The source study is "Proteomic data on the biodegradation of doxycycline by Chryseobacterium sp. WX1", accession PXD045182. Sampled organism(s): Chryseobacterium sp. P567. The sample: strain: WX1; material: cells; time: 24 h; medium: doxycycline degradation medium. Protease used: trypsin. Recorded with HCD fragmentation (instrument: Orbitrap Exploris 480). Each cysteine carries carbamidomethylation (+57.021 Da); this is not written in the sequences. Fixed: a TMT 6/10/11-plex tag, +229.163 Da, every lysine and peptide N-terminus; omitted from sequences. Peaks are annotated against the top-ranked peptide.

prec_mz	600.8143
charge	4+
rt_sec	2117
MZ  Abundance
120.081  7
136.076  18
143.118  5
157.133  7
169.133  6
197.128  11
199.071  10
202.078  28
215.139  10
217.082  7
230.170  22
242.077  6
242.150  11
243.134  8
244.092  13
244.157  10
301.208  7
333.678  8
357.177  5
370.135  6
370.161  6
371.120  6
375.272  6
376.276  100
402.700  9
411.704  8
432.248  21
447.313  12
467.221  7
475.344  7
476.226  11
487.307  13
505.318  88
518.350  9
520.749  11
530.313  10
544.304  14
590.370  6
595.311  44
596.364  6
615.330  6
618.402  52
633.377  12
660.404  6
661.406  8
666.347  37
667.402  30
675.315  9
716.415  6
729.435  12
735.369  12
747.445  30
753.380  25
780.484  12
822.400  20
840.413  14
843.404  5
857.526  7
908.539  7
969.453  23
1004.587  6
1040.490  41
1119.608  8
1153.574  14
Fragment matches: 376.28 is y1, 505.32 is y2, 618.40 is y3, 1040.49 is b8, 747.45 is y4, 969.45 is b7, 230.17 is intact tag, 822.40 is b6-H2O, 136.08 is Imm-Y, 1153.57 is b9, 840.41 is b6, 244.09 is internal-QD, 487.31 is y2-H2O, 729.44 is y4-H2O, 242.15 is internal-IQ, 244.16 is y2-H2O(2+), 215.14 is internal-LE-CO, 1119.61 is y8, 243.13 is internal-LE, 301.21 is b1, 1004.59 is y7, 615.33 is y9-H2O(2+), 357.18 is internal-IQD
Likeliest peptide: AM(ox)YASAEAIQDSGLELEK
Reliability: 0.98
Precursor error: -0.6 ppm
Share of listed intensity explained: 53%
Bond coverage: 11 of 17
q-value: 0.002
Neutral mass: 2399.228 Da